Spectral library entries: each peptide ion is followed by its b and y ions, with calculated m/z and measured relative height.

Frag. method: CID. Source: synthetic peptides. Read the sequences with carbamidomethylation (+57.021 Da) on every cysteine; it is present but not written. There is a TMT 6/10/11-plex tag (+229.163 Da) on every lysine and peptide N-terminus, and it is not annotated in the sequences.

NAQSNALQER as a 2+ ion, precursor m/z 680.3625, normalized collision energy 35
304.162 : 6 (y2)
344.213 : 56 (b1)
415.250 : 50 (b2)
432.220 : 19 (y3)
543.309 : 55 (b3)
545.304 : 17 (y4)
616.341 : 24 (y5)
630.341 : 18 (b4)
730.384 : 19 (y6)
744.384 : 39 (b5)
815.421 : 97 (b6)
817.416 : 58 (y7)
928.505 : 100 (b7)
945.475 : 56 (y8)
1016.512 : 79 (y9)
1056.564 : 44 (b8)
1185.606 : 86 (b9)

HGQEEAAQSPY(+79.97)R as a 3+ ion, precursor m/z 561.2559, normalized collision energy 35
175.119 : 2 (y1)
258.104 : 2 (y3^2)
276.658 : 3 (b3^2)
301.620 : 2 (y4^2)
341.180 : 5 (b4^2)
365.650 : 3 (y5^2)
367.229 : 2 (b1)
401.168 : 3 (y6^2)
405.701 : 24 (b5^2)
418.149 : 3 (y2)
424.251 : 2 (b2)
436.687 : 2 (y7^2)
441.219 : 50 (b6^2)
476.738 : 33 (b7^2)
501.208 : 5 (y8^2)
515.201 : 33 (y3)
540.767 : 47 (b8^2)
552.309 : 100 (b3)
584.283 : 24 (b9^2)
602.233 : 42 (y4)
629.759 : 1 (y10^2)
632.810 : 1 (b10^2)
658.269 : 2 (y11^2)
681.352 : 3 (b4)
730.292 : 5 (y5)
754.324 : 2 (b11^2)
801.329 : 9 (y6)
810.394 : 3 (b5)
872.366 : 3 (y7)
881.431 : 6 (b6)
952.469 : 8 (b7)

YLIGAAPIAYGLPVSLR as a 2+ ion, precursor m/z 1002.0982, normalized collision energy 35
393.234 : 33 (b1)
506.318 : 47 (b2)
571.356 : 15 (y5)
619.402 : 40 (b3)
676.423 : 30 (b4)
684.440 : 2 (y6)
741.462 : 10 (y7)
747.460 : 54 (b5)
749.443 : 1 (y15^2)
818.497 : 71 (b6)
904.525 : 10 (y8)
915.550 : 1 (b7)
975.562 : 11 (y9)
1028.634 : 7 (b8)
1088.646 : 3 (y10)
1099.671 : 8 (b9)
1185.699 : 100 (y11)
1256.736 : 36 (y12)
1262.735 : 5 (b10)
1319.756 : 4 (b11)
1327.773 : 15 (y13)
1384.795 : 76 (y14)
1432.840 : 13 (b12)
1497.879 : 29 (y15)
1610.963 : 14 (y16)
1628.961 : 1 (b14)
1829.077 : 1 (b16)

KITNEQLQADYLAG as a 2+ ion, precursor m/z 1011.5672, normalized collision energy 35
587.428 : 11 (b1)
643.398 : 6 (b7^2)
700.512 : 3 (b2)
707.427 : 16 (b8^2)
742.945 : 9 (b9^2)
800.459 : 60 (b10^2)
801.560 : 100 (b3)
881.991 : 39 (b11^2)
915.603 : 5 (b4)
938.533 : 90 (b12^2)
974.051 : 59 (b13^2)
1044.645 : 4 (b5)
1172.704 : 6 (b6)
1285.788 : 9 (b7)
1413.847 : 5 (b8)
1484.884 : 2 (b9)
1599.911 : 1 (b10)

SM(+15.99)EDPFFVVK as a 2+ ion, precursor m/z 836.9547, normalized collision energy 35
376.276 : 4 (y1)
475.344 : 2 (y2)
574.413 : 2 (y3)
708.307 : 14 (b4)
805.360 : 100 (b5)
965.602 : 22 (y6)
1080.629 : 2 (y7)
1198.565 : 1 (b8)
1297.634 : 2 (b9)

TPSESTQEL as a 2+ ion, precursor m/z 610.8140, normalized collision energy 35
261.145 : 25 (y2)
331.218 : 37 (b1)
389.203 : 12 (y3)
490.251 : 12 (y4)
515.303 : 12 (b3)
577.283 : 25 (y5)
644.345 : 37 (b4)
706.325 : 6 (y6)
731.377 : 25 (b5)
832.425 : 50 (b6)
890.410 : 25 (y8)
960.484 : 100 (b7)
1089.526 : 6 (b8)

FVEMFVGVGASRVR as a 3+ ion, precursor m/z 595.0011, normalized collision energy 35
175.119 : 8 (y1)
274.187 : 6 (y2)
294.682 : 3 (y5^2)
323.193 : 7 (y6^2)
372.727 : 7 (y7^2)
377.239 : 14 (b1)
401.238 : 18 (y8^2)
430.288 : 4 (y3)
450.772 : 17 (y9^2)
476.307 : 12 (b2)
517.320 : 10 (y4)
524.307 : 9 (y10^2)
588.358 : 14 (y5)
589.827 : 1 (y11^2)
605.350 : 48 (b3)
645.379 : 62 (y6)
654.348 : 10 (y12^2)
703.882 : 39 (y13^2)
736.390 : 92 (b4)
744.448 : 10 (y7)
755.408 : 95 (b12^2)
801.469 : 38 (y8)
804.942 : 48 (b13^2)
883.459 : 100 (b5)
900.537 : 7 (y9)
982.527 : 16 (b6)
1039.548 : 38 (b7)
1047.606 : 2 (y10)
1138.617 : 3 (b8)
1195.638 : 1 (b9)
1266.675 : 1 (b10)
1353.707 : 1 (b11)